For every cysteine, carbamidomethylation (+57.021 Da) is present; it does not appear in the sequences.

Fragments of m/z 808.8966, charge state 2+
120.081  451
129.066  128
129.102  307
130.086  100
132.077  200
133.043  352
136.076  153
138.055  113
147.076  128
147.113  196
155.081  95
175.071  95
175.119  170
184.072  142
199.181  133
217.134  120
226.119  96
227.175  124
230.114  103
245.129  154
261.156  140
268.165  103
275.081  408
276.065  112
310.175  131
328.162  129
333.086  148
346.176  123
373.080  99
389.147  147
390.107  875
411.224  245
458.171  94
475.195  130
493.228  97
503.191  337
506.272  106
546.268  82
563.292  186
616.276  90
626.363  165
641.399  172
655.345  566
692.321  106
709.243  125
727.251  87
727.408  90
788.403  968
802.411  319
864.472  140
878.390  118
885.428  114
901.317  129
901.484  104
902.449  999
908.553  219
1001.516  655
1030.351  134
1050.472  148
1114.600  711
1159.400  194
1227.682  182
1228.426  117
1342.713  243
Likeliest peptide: NCDILVNPQGPFSR
Match confidence: very high
Modified residues: only the fixed ones; Monoisotopic mass: 1615.7777 Da; Order not shown by the fragments: N1-C2, P8-Q9, P11-S13
Peak assignments: [(120.081, "imm. F"), (133.043, "imm. C(cam)"), (155.081, "int(GP)"), (175.119, "y1"), (199.181, "int(IL-CO)"), (217.134, "int(PF-CO)"), (226.119, "int(PQ)"), (227.175, "int(IL)"), (245.129, "int(PF)"), (275.081, "b2"), (276.065, "int(CD)"), (373.080, "b3-NH3"), (389.147, "int(CDI)"), (390.107, "b3"), (475.195, "a4"), (503.191, "b4"), (506.272, "y4"), (546.268, "y5-NH3"), (563.292, "y5"), (616.276, "b5"), (788.403, "y7"), (885.428, "y8-NH3"), (902.449, "y8"), (1001.516, "y9"), (1114.600, "y10"), (1227.682, "y11"), (1342.713, "y12")]

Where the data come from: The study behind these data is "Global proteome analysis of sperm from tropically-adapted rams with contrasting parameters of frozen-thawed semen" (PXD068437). Origin (species): Ovis aries. Label-free shotgun proteomics of sperm from tropically adapted hair rams classified as high or low semen freezability based on the loss of post-thaw motility. Each ram contributed two pooled sperm samples, from odd- and even-numbered collection days, each run in technical duplicate. The aim was to find proteins linked to sperm cryotolerance. Experimental condition: strain: hair sheep. The protease used was trypsin. These spectra were measured on Q Exactive Plus.